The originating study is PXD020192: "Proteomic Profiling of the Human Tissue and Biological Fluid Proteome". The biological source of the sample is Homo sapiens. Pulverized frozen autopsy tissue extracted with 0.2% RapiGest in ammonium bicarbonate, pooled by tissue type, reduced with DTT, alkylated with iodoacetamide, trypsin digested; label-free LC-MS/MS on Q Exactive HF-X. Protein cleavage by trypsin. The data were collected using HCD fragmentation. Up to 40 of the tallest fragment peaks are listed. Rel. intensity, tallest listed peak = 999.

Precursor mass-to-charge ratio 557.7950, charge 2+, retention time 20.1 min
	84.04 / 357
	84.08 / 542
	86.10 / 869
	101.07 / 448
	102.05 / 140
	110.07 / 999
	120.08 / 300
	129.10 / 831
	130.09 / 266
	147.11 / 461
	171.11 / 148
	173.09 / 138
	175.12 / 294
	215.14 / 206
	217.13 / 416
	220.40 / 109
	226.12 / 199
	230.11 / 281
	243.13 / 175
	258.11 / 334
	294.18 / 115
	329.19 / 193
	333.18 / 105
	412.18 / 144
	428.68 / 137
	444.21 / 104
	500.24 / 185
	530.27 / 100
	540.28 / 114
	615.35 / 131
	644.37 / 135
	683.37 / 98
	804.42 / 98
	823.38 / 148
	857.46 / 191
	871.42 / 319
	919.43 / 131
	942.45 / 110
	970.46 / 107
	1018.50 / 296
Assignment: (+57.02)-AEVNGLAAQGK - less likely
Identified fragments:
	84.04 / 357 [immonium E-18]
	84.08 / 542 [immonium K-17]
	86.10 / 869 [immonium L/I]
	101.07 / 448 [a1]
	102.05 / 140 [immonium E]
	110.07 / 999 [?]
	120.08 / 300 [?]
	129.10 / 831 [y1-18]
	130.09 / 266 [y1-17]
	147.11 / 461 [y1]
	171.11 / 148 [?]
	173.09 / 138 [?]
	175.12 / 294 [?]
	215.14 / 206 [?]
	217.13 / 416 [?]
	220.40 / 109 [?]
	226.12 / 199 [?]
	230.11 / 281 [a2]
	243.13 / 175 [?]
	258.11 / 334 [b2]
	294.18 / 115 [y6^2+]
	329.19 / 193 [?]
	333.18 / 105 [?]
	412.18 / 144 [?]
	428.68 / 137 [?]
	444.21 / 104 [?]
	500.24 / 185 [?]
	530.27 / 100 [?]
	540.28 / 114 [?]
	615.35 / 131 [?]
	644.37 / 135 [y7]
	683.37 / 98 [?]
	804.42 / 98 [?]
	823.38 / 148 [?]
	857.46 / 191 [?]
	871.42 / 319 [?]
	919.43 / 131 [?]
	942.45 / 110 [?]
	970.46 / 107 [?]
	1018.50 / 296 [?]